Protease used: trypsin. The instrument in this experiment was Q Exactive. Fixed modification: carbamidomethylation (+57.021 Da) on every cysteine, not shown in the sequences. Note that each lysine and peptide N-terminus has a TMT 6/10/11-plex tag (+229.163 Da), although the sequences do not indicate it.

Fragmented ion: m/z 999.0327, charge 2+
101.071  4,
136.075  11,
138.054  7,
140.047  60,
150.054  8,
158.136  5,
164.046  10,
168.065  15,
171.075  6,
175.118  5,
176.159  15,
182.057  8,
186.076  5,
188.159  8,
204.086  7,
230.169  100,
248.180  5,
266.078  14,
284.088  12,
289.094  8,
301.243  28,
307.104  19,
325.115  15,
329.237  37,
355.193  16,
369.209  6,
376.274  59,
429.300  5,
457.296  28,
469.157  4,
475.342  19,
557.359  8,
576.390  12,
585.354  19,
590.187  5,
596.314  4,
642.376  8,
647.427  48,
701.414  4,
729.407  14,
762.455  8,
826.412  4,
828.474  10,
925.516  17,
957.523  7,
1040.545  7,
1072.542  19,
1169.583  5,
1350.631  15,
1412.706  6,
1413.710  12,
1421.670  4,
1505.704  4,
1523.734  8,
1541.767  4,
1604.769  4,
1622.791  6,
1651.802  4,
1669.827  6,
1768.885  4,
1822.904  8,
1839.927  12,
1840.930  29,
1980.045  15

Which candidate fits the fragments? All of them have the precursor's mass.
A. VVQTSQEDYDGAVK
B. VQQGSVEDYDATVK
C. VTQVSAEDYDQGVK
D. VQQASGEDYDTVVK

VQQGSVEDYDATVK, labeled B. Matched b and y ions: 3 for A, 19 for B, 3 for C and 6 for D.

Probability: 99%
Fragment ions:
imm Q	101.071
imm Y	136.075
intact tag	230.169
a1	301.243
b1	329.237
y1	376.274
a2	429.300
b2	457.296
y2	475.342
a3	557.359
y3	576.390
b3	585.354
b4	642.376
y4	647.427
a5	701.414
b5	729.407
y5	762.455
b6	828.474
y6	925.516
b7	957.523
y7	1040.545
b8	1072.542
y8	1169.583
b10	1350.631
y11	1412.706
b11	1421.670
b12-NH3	1505.704
y12-NH3	1523.734
b13-NH3	1604.769
y13-NH3	1651.802